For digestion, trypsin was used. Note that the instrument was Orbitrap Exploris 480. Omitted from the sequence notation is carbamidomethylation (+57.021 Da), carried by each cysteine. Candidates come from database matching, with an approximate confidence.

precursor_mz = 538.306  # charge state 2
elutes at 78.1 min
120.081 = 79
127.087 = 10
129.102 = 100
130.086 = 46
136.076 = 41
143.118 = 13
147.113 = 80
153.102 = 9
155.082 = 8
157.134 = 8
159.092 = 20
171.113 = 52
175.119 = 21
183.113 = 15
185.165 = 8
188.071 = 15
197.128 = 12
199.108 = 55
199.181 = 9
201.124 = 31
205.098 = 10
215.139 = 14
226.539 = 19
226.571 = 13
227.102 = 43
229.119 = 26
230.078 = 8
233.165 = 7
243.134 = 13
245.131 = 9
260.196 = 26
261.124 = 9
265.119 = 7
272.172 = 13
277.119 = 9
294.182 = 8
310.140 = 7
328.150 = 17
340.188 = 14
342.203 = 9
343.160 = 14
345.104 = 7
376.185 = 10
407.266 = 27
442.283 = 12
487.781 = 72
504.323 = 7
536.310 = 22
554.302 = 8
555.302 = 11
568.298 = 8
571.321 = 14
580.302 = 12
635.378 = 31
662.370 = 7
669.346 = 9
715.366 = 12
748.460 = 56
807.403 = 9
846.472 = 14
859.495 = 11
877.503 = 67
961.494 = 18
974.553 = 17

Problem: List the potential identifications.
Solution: TPELVEFLK - very high, 99%

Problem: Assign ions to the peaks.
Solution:
120.08,imm(F)
129.10,y1-H2O
130.09,y1-NH3
147.11,y1
171.11,a2
199.11,b2
201.12,int. VE-CO
215.14,int. EL-CO
227.10,int. PE
229.12,int. VE
243.13,int. EL
260.20,y2
277.12,int. EF
310.14,b3-H2O
328.15,b3
340.19,int. PEL
342.20,int. ELV
376.19,int. VEF
407.27,y3
487.78,y8^2
536.31,y4
568.30,int. PELVE
635.38,y5
669.35,b6
715.37,int. PELVEF
748.46,y6
859.50,y7-H2O
877.50,y7
974.55,y8

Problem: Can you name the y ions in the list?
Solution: y1, y2, y3, y4, y5, y6, y7 and y8.

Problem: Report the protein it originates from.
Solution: DNA-directed DNA polymerase (Ferpe_1094, H9UCF6), residues 75 to 83.